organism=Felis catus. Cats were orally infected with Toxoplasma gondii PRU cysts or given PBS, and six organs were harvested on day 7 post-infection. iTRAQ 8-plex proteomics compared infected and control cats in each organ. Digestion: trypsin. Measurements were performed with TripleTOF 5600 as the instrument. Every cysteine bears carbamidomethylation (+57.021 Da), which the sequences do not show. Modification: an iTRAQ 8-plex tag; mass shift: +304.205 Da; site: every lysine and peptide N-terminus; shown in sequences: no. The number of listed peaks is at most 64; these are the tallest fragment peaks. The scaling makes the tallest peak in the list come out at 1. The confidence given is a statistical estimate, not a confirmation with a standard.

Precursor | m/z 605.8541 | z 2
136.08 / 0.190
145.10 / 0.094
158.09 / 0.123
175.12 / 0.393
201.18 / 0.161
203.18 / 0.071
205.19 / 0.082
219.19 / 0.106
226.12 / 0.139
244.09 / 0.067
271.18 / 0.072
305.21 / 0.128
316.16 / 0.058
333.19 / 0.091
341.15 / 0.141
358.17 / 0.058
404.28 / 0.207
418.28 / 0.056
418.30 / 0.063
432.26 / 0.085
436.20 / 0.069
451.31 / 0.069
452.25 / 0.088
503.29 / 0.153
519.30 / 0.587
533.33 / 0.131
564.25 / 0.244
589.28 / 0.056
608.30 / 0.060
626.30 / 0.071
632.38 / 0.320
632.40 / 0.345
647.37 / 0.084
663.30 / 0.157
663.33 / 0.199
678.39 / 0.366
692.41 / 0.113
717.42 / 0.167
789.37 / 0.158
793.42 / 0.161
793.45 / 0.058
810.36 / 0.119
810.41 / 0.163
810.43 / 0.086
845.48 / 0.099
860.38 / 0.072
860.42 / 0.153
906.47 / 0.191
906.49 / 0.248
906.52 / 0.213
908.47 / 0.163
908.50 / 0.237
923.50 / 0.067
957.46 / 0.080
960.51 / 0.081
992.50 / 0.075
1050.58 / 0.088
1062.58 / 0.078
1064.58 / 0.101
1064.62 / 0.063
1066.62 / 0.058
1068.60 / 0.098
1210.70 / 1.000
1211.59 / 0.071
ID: IDNYLIR [99%]
Mods: only the fixed ones; Theoretical neutral mass: 1209.7024 Da; Precursor mass error: -7.2 ppm; Share of listed intensity explained: 21%; From protein: hyaluronoglucosaminidase (CEMIP2, M3WDM4); Residues the ladder does not order: none
Assigned peaks: Y immonium at 136.08; y(1)-NH3 at 158.09; y(1) at 175.12; y(2)-NH3 at 271.18; b(1) at 418.30; b(2) at 533.33; b(3) at 647.37; y(5) at 678.39; y(6) at 793.42; b(4) at 810.43; b(5)-NH3 at 906.49; b(5) at 923.50